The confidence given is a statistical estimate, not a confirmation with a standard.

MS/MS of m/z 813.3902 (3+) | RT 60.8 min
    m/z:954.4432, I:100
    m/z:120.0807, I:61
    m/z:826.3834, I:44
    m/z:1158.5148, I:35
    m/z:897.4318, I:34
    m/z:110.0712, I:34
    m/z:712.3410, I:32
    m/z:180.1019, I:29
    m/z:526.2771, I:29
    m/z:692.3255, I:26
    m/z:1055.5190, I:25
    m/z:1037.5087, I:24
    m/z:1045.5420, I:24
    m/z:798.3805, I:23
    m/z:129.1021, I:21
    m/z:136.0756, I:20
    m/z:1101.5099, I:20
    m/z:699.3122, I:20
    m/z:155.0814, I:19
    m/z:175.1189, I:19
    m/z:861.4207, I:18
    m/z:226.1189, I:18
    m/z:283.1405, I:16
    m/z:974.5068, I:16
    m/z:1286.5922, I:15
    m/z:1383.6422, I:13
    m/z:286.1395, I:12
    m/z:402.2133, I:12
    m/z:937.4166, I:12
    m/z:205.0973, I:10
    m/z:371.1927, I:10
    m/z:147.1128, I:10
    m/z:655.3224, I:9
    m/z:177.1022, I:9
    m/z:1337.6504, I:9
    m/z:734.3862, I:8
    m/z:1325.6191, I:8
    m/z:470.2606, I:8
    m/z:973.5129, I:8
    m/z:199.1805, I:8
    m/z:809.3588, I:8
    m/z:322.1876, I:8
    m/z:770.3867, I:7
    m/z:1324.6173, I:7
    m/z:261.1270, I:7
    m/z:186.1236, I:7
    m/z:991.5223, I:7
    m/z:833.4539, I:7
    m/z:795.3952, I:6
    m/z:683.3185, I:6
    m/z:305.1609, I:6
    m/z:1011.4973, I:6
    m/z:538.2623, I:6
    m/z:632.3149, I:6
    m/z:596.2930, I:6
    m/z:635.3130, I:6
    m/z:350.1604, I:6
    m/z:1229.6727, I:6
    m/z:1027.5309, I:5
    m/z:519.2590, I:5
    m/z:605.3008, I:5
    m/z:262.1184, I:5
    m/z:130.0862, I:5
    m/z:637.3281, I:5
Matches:
1) LM(ox)TEAHVVGTPGAGFGANGEGFFR (99%)
Modifications: oxidation on M2
Calculated monoisotopic mass: 2437.1485 Da
Precursor mass error: +0.1 ppm
Bonds covered: 14 of 23
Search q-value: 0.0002
Neutral mass: 2437.149 Da
What each peak is: [(175.1189, "y1"), (322.1876, "y2"), (526.2771, "y4"), (655.3224, "y5"), (712.3410, "y6"), (826.3834, "y7"), (954.4432, "y9"), (1101.5099, "y10"), (1286.5922, "y13"), (1383.6422, "y14"), (692.3255, "y14^2+"), (261.1270, "b2"), (699.3122, "b6"), (350.1604, "b6^2+"), (798.3805, "b7"), (1055.5190, "b10"), (605.3008, "b12^2+"), (1337.6504, "b14"), (305.1609, "y2-NH3"), (809.3588, "y7-NH3"), (937.4166, "y9-NH3"), (683.3185, "y14-H2O^2+"), (861.4207, "y18-H2O^2+"), (635.3130, "b6-CH4SO"), (734.3862, "b7-CH4SO"), (833.4539, "b8-CH4SO"), (991.5223, "b10-CH4SO"), (1037.5087, "b10-H2O"), (519.2590, "b10-H2O^2+"), (596.2930, "b12-H2O^2+"), (770.3867, "a7"), (1027.5309, "a10"), (155.0814, "internal PG"), (177.1022, "internal GF-CO"), (205.0973, "internal GF"), (226.1189, "internal PGA"), (262.1184, "internal GFG"), (283.1405, "internal PGAG"), (110.0712, "Imm-H"), (120.0807, "Imm-F")]

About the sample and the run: The peptides come from proteins digested with trypsin. The instrument was Orbitrap Exploris 480, and the fragmentation method was HCD.